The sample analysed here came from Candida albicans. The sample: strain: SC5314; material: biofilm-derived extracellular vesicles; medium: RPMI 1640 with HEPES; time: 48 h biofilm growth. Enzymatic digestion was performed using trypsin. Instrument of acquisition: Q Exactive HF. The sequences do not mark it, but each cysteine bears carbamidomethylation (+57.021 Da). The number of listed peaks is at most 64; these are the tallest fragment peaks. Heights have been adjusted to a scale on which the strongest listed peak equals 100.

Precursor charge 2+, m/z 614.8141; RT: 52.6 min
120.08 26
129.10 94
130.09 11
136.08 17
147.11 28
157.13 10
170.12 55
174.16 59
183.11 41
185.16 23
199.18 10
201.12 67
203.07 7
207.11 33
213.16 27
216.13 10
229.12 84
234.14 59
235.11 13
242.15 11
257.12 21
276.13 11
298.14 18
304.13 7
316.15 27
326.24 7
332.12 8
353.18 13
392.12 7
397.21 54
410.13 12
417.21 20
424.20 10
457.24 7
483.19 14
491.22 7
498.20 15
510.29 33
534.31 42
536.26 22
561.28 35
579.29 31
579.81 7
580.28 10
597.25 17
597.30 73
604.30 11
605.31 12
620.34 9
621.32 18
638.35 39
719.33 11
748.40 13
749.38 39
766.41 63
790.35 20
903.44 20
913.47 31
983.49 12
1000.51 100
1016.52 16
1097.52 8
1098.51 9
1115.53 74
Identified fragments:
mz,ion
147.11,y1
234.14,y2
397.21,y3
510.29,y4
638.35,y5
766.41,y6
913.47,y7
457.24,y7++
1000.51,y8
1115.53,y9
229.12,b2
316.15,b3
719.33,b6
129.10,y1-H2O
130.09,y1-NH3
216.13,y2-H2O
620.34,y5-H2O
621.32,y5-NH3
748.40,y6-H2O
749.38,y6-NH3
1097.52,y9-H2O
1098.51,y9-NH3
298.14,b3-H2O
201.12,a2
203.07,internal-DS
207.11,internal-SF-CO
235.11,internal-SF
242.15,internal-QL
257.12,internal-QQ
276.13,internal-FQ
491.22,internal-SFQQ
120.08,Imm-F
136.08,Imm-Y
Peptide call: LDSFQQLYSK
Confidence in the match: high, 99%
Next best: nothing close
Mods: none | Share of listed intensity explained: 61% | Backbone bonds with an ion: 9 of 9 | Taxon: Candida albicans